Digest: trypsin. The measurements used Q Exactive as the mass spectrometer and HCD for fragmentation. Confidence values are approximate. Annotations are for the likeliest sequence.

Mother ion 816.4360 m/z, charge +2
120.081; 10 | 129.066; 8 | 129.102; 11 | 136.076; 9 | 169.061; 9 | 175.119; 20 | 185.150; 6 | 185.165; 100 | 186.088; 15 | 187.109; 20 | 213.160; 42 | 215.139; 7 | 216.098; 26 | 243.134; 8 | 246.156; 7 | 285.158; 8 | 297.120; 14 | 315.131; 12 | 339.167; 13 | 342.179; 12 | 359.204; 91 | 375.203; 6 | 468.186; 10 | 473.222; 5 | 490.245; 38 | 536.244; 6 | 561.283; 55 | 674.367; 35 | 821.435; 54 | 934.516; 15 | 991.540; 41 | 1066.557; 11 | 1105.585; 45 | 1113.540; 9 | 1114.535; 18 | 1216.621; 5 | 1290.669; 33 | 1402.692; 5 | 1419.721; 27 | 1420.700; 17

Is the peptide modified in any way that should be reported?
No.

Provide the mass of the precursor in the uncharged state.
Computed: 1630.857 Da. Method: (m/z − 1.00728) × 2.

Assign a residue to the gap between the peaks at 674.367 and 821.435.
With a residue mass of 147.068, phenylalanine (F) matches the gap of 147.068.

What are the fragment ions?
175.119,y1
359.204,y3
490.245,y4
561.283,y5
674.367,y6
821.435,y7
934.516,y8
991.540,y9
1105.585,y10
1290.669,y12
213.160,b2
342.179,y3-NH3
473.222,y4-NH3
1216.621,y11-NH3
1402.692,y13-NH3
185.165,a2
186.088,internal GQ
215.139,internal IE-CO
243.134,internal IE
285.158,internal NGL
297.120,internal EGQ-H2O
315.131,internal EGQ
120.081,imm(F)

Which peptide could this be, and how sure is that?
VIEGQNGLFIAMPSR
Match confidence: 0.99
Other candidates: none close

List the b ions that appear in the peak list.
b2.

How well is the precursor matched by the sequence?
The m/z calculates to 816.4323, so the error is +4.5 ppm.